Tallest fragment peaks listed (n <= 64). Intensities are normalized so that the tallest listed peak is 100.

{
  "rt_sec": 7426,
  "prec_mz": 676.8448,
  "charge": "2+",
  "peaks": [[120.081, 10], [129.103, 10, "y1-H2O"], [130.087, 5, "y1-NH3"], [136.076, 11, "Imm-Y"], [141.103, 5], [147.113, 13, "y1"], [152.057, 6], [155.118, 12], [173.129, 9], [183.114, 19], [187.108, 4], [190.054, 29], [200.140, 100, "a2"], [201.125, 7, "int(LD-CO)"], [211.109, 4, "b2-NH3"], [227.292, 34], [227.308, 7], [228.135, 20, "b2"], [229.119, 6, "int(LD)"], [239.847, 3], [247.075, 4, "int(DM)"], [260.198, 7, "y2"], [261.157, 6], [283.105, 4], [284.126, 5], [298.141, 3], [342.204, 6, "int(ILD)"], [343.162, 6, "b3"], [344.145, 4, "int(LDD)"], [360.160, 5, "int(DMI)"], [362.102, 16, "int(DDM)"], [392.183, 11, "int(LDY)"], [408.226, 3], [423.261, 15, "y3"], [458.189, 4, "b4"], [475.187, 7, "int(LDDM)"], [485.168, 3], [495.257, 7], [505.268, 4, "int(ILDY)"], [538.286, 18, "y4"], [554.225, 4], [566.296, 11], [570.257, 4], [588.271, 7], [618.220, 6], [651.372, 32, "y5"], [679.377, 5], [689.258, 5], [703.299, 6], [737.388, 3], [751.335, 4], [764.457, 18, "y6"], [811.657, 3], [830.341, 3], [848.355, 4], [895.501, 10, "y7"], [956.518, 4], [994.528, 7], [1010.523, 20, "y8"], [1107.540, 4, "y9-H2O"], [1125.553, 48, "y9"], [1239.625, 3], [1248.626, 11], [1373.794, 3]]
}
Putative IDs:
1) NLDDMILDYLK 99%
Mods: none; Monoisotopic mass: 1351.6694 Da; Error: +4.2 ppm; Intensity explained: 61%; Cleavages seen: 9 of 10; Source protein: Replication protein A 32 kDa subunit A (RPA2A, Q9ZQ19); Position in protein: 215-225; Neutral mass: 1351.675 Da

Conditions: In terms of species, the sample is from Arabidopsis thaliana. Sample conditions: strain: Col-0; material: seedlings, 7-day-old; extract: streptavidin pull-down of biotinylated proteins, on-bead trypsin digest. Digested with trypsin. The spectra come from Orbitrap Exploris 480, and fragmentation was by HCD.